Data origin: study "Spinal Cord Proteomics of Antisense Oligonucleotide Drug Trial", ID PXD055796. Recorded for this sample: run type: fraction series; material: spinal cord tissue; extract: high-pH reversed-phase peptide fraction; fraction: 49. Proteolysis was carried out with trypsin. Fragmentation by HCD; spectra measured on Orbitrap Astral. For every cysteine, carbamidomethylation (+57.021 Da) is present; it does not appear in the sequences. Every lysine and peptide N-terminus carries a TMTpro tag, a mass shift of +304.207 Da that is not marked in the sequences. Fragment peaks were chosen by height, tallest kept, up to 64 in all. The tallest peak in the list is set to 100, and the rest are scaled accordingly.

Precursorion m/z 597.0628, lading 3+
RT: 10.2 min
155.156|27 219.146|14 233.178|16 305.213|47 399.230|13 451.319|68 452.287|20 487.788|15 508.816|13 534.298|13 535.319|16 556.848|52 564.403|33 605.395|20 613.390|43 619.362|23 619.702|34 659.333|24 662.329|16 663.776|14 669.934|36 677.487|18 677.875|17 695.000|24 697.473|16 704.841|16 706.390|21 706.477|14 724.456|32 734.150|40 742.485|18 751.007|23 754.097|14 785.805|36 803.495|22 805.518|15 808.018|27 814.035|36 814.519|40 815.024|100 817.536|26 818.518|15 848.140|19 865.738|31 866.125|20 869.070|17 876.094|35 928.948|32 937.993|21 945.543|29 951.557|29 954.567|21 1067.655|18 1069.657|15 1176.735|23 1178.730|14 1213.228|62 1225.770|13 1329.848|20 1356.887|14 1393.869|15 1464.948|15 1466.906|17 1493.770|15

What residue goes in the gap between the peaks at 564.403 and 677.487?
The observed gap, 113.084, agrees with the residue mass of leucine or isoleucine (L/I), 113.084.

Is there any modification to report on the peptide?
No, none.

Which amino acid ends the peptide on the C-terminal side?
Lysine, written K.

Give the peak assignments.
y1 +K 451.319
y2 +L 564.403
y3 +I 677.487
b1 +F 452.287
b4(2+) +KLD 556.848
b5 +I 1225.770
b5(2+) 613.390
b6(2+) +L 669.934
cleaved tag 305.213

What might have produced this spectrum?
- FKLDILK (prob. 90%)

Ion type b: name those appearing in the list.
b1, b4, b5 and b6.